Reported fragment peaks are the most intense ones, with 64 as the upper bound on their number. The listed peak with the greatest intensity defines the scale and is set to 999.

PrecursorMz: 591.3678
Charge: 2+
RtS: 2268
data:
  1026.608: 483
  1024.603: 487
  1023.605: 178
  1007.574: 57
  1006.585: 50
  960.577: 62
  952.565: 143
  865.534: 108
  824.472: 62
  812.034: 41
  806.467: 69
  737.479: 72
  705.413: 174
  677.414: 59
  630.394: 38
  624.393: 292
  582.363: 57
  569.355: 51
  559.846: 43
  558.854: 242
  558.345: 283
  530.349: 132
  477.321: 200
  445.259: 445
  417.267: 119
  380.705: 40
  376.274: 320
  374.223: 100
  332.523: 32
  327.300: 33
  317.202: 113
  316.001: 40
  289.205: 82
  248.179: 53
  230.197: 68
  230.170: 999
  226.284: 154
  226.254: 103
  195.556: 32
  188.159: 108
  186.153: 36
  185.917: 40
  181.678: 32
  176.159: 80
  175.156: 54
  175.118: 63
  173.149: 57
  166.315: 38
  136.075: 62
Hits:
1. (+229.16)-SGAIFTK(+229.16) - 99%
Modifications: a TMT 6/10/11-plex tag on the N-terminus and a TMT 6/10/11-plex tag on K7; Elemental formula: C49[13C]8H94N10[15N]2O14; Monoisotopic mass: 1180.7222 Da; Precursor error: -0.9 ppm; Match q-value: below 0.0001; Source protein: DNA mismatch repair protein Msh6 (MSH6, P52701); Location: 722-728; Taxon: Homo sapiens; Order not shown by the fragments: none
Ions assigned:
tag ion: 230.17
b3: 445.26
y1: 376.27
y3: 624.39
b4: 558.35
y2: 477.32
b5: 705.41
a4: 530.35
a3: 417.27
b1: 317.20
y6: 865.53
b2: 374.22
a1: 289.21
y4: 737.48
b6: 806.47
a5: 677.41
p-H2O++: 582.36

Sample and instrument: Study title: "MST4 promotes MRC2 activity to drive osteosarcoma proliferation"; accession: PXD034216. The biological material was derived from Homo sapiens. Sample conditions: strain: SaOS-2; material: osteosarcoma cells; tmt mix: MST4 overexpression and empty vector control, three replicates each. Peptides were produced with trypsin as the protease. Instrument: Orbitrap Fusion (fragmentation by HCD).